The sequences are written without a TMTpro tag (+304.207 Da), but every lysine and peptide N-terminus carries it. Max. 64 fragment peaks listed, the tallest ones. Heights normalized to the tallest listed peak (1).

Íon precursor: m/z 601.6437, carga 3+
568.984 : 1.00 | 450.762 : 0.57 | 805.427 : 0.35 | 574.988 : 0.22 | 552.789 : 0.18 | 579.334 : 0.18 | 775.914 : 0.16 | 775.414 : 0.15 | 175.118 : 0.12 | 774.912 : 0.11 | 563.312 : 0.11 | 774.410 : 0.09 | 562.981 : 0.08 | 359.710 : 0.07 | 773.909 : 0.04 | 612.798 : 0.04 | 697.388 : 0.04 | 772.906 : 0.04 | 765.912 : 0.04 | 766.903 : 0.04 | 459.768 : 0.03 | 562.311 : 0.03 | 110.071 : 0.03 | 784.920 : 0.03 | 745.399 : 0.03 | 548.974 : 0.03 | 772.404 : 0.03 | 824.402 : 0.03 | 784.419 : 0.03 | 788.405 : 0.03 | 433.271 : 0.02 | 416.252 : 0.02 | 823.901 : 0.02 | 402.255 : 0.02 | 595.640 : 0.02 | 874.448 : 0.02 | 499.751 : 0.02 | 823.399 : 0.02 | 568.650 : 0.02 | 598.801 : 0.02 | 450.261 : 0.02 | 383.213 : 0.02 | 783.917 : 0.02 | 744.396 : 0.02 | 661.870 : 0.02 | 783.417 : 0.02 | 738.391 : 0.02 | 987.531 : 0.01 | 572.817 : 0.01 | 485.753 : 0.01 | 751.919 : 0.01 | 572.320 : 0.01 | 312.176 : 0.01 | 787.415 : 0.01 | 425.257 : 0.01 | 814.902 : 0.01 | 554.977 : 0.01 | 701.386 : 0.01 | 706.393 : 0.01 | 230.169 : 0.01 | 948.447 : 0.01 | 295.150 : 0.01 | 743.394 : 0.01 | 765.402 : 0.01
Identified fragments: 175.118 [y1], 312.176 [y2], 383.213 [y3], 579.334 [y5], 805.427 [y7], 433.271 [b1], 562.311 [b2], 359.710 [b3++], 416.252 [b4++], 499.751 [b5++], 612.798 [b7++], 814.902 [b11++], 295.150 [y2-NH3], 787.415 [y7-H2O], 788.405 [y7-NH3], 874.448 [y8-H3PO4], 987.531 [y9-H3PO4], 572.320 [y10-H3PO4++], 701.386 [b3-NH3], 450.762 [b5-H3PO4++], 661.870 [b9-H3PO4++], 697.388 [b10-H3PO4++], 765.912 [b11-H3PO4++], 568.984 [precursor-H3PO4+++], 595.640 [precursor-H2O+++], 110.071 [imm H], 572.817 [y10-H3PO4++ M+1]
Matches:
#1 QERLS[+79.9663]PEPVAHR, 0.99
Modifications: phosphorylation on S5 | Chemical formula: C68[13C]7H125N22[15N]2O25P | Calculated mass: 1801.9161 Da | Matched intensity: 62% | Bond coverage: 9 of 11 | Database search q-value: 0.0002

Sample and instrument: Sample conditions: fraction: 5. The peptides come from proteins digested with trypsin. Acquired with HCD fragmentation.